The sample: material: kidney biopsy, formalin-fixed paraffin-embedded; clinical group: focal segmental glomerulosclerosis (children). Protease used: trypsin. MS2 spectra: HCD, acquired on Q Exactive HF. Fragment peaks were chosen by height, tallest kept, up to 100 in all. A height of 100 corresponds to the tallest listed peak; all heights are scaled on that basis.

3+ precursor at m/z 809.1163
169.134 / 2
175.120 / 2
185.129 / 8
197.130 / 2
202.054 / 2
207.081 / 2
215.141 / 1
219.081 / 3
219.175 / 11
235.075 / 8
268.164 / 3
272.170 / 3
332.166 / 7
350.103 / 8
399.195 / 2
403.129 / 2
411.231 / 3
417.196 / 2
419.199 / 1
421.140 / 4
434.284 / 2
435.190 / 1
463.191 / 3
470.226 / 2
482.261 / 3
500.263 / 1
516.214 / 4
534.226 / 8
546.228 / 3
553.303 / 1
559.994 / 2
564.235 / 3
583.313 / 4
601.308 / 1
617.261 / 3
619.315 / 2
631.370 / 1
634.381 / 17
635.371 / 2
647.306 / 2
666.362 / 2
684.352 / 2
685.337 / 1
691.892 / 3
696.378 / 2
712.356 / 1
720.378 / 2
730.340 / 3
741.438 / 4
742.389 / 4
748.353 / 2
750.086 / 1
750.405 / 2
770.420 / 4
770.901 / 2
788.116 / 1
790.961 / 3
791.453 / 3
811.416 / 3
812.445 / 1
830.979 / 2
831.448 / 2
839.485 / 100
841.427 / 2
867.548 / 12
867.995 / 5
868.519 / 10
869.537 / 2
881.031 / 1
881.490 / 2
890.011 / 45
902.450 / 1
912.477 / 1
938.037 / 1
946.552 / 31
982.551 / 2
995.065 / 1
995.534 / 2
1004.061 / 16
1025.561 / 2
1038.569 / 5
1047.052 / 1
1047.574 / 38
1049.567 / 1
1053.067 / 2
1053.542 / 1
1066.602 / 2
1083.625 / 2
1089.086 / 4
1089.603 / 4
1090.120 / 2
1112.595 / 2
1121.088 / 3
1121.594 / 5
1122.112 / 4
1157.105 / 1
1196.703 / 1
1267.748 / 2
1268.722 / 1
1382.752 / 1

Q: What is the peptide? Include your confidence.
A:
1) LAM(+15.99)SDLTPVVDAITDALLAARPR (near certain, 99%)

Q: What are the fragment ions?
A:
175.120: y1
272.170: y2
867.548: y8
434.284: y8^2+
1083.625: y10
1196.703: y11
1267.748: y12
634.381: y12^2+
1382.752: y13
691.892: y13^2+
741.438: y14^2+
790.961: y15^2+
839.485: y16^2+
890.011: y17^2+
946.552: y18^2+
1004.061: y19^2+
1047.574: y20^2+
1121.088: y21^2+
185.129: b2
332.166: b3
419.199: b4
534.226: b5
647.306: b6
748.353: b7
1066.602: y10-NH3
830.979: y16-NH3^2+
881.490: y17-NH3^2+
938.037: y18-NH3^2+
995.065: y19-H2O^2+
995.534: y19-NH3^2+
1038.569: y20-H2O^2+
1112.595: y21-NH3^2+
268.164: b3-CH4SO
470.226: b5-CH4SO
516.214: b5-H2O
684.352: b7-CH4SO
730.340: b7-H2O
619.315: a6
169.134: internal PV-CO
197.130: internal PV
207.081: internal M(+15.99)S-CO
215.141: internal LT
219.081: internal AM(+15.99)
235.075: internal M(+15.99)S
350.103: internal M(+15.99)SD
417.196: internal SDLT
421.140: internal AM(+15.99)SD
482.261: internal PVVDA
1121.594: y21^2+ iso1

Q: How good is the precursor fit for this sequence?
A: Referenced to the computed m/z of 809.1088, the error is +9.2 ppm.

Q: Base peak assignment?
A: m/z 839.485 is labelled y16^2+, which refers to the last 16 residues (PVVDAITDALLAARPR), charge 2+.

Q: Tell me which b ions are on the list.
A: b2, b3, b4, b5, b6 and b7.

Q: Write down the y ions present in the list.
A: y1, y2, y8, y10, y11, y12, y13, y14, y15, y16, y17, y18, y19, y20 and y21.